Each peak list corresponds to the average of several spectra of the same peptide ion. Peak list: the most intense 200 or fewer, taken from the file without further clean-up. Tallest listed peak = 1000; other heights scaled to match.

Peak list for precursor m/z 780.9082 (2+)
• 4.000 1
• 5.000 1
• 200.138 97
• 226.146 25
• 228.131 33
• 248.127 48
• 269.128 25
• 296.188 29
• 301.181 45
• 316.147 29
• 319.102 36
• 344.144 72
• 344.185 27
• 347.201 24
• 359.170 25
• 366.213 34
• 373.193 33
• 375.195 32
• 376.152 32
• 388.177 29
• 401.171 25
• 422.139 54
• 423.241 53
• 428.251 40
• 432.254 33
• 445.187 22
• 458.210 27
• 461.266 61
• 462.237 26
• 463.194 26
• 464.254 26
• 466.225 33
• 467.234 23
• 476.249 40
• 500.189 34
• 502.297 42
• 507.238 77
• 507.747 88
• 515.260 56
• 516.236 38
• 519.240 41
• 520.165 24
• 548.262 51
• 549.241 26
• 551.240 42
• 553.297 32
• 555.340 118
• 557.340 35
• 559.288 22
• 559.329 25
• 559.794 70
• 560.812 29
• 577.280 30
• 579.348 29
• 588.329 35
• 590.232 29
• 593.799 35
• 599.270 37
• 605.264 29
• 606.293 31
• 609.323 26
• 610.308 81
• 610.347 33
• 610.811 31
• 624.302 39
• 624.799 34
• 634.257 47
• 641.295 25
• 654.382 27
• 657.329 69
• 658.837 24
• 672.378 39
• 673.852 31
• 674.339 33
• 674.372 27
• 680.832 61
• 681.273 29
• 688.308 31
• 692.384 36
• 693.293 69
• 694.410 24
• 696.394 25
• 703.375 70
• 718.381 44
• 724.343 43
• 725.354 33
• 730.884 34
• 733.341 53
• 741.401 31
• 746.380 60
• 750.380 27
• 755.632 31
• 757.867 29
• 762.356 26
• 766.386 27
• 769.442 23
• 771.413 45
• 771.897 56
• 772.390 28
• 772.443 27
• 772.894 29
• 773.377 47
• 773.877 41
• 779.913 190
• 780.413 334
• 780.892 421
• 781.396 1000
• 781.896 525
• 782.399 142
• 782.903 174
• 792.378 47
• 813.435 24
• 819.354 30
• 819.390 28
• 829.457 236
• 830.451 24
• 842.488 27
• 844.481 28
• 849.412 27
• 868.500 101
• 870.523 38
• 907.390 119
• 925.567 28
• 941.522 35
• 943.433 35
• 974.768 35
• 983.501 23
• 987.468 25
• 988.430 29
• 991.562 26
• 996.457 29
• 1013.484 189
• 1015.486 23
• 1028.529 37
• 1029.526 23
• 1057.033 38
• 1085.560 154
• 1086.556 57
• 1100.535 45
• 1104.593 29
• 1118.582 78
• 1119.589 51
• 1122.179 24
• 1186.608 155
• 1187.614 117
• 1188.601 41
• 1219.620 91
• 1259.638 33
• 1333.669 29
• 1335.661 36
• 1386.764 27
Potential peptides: {"NLFTGC(cam)VDVPLTPK": "99%"}
Modified residues: carbamidomethylation on C6 | Backbone bonds with an ion: 8 of 13
Explained peaks:
- 555.34: y5+
- 769.44: y7+
- 868.50: y8+
- 1028.53: y9+
- 1085.56: y10+
- 1186.61: y11+
- 593.80: y11++
- 1333.67: y12+
- 228.13: b2+
- 375.20: b3+
- 476.25: b4+
- 693.29: b6+
- 792.38: b7+
- 907.39: b8+
- 658.84: y12-NH3++
- 515.26: b5-H2O+
- 516.24: b5-NH3+
- 988.43: b9-H2O+
- 200.14: a2+
- 347.20: a3+
- 771.90: parent-H2O++
- 780.89: parent++
- 319.10: int TGC(cam)
- 772.39: parent-H2O++ isotope
- 772.89: parent-H2O++ 2nd isotope
- 1029.53: y9+ isotope
- 1086.56: y10+ isotope
- 1187.61: y11+ isotope
- 1188.60: y11+ 2nd isotope

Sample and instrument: The sample under study is from Zea mays. Dissociation method: CID.